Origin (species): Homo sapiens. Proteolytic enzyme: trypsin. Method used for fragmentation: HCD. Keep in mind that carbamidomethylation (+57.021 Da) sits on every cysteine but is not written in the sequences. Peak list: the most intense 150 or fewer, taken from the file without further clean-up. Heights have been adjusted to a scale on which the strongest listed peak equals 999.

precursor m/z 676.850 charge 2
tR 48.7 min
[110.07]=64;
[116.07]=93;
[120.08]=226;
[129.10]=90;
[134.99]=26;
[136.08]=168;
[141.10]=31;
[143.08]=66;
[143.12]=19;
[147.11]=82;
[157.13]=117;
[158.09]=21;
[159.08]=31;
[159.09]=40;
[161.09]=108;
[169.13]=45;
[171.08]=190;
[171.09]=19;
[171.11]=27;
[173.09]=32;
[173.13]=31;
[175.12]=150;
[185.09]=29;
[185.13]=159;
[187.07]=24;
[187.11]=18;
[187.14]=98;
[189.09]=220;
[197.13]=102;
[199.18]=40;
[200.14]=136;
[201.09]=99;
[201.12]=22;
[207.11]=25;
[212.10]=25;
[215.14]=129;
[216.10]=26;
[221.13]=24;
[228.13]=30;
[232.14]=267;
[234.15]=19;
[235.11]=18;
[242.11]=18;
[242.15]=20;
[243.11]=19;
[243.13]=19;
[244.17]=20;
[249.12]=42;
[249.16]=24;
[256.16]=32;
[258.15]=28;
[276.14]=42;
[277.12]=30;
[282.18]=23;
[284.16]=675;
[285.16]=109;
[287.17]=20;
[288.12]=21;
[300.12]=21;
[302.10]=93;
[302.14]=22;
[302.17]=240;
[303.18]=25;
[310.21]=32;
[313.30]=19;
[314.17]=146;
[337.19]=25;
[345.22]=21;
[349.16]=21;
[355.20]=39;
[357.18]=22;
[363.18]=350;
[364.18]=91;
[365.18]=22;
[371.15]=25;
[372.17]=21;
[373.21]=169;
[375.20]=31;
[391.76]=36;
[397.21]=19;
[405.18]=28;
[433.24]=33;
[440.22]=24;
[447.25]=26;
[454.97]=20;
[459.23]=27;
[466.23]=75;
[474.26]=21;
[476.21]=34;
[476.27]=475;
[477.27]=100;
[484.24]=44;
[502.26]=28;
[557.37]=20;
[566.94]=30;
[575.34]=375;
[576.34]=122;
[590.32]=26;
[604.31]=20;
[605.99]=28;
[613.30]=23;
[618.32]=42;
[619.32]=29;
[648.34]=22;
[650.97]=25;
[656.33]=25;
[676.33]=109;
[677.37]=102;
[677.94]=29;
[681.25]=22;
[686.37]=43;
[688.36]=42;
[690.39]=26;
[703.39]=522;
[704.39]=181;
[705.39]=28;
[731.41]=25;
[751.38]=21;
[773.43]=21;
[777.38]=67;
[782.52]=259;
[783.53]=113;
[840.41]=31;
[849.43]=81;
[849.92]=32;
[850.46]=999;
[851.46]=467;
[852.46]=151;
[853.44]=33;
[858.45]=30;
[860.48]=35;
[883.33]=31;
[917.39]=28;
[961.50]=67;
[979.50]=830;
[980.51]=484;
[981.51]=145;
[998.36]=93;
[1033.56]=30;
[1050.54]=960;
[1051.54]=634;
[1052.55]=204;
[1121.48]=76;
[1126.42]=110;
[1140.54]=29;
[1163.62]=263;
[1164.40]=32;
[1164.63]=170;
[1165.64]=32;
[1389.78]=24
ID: STLAEFQVIMGR as its M+1 isotope (0.90)
PTMs: none; Chemical formula: C59H98N16O18S; Calculated monoisotopic mass: 1350.6966 Da; Backbone bonds with an ion: 10 of 11; Organism: Homo sapiens; Neutral mass: 1351.685 Da (M+1 peak); Residues the ladder does not order: S1-T2
Fragment matches: 120.08 = Imm-F; 157.13 = LA-CO internal; 158.09 = y1-NH3; 161.09 = a2; 171.08 = b2-H2O; 173.09 = AE-CO internal; 175.12 = y1; 185.13 = LA internal; 187.14 = TL-CO internal; 189.09 = b2; 197.13 = TL-H2O internal; 200.14 = QV-CO internal; 201.09 = AE internal; 215.14 = TL internal; 228.13 = QV internal; 232.14 = y2; 249.12 = EF-CO internal; 276.14 = FQ internal; 277.12 = EF internal; 284.16 = b3-H2O; 285.16 = b3-H2O M+1; 302.17 = b3; 303.18 = b3 M+1; 314.17 = LAE internal; 345.22 = a4; 355.20 = b4-H2O; 363.18 = y3; 364.18 = y3 M+1; 373.21 = b4; 375.20 = FQV internal; 405.18 = EFQ internal; 474.26 = a5; 476.27 = y4; 477.27 = y4 M+1; 484.24 = b5-H2O; 502.26 = b5; 575.34 = y5; 576.34 = y5 M+1; 703.39 = y6; 704.39 = y6 M+1; 705.39 = y6 M+2; 777.38 = b7; 850.46 = y7; 851.46 = y7 M+1; 852.46 = y7 M+2; 961.50 = y8-H2O; 979.50 = y8; 980.51 = y8 M+1; 981.51 = y8 M+2; 1050.54 = y9; 1051.54 = y9 M+1; 1052.55 = y9 M+2; 1163.62 = y10; 1164.63 = y10 M+1; 1165.64 = y10 M+2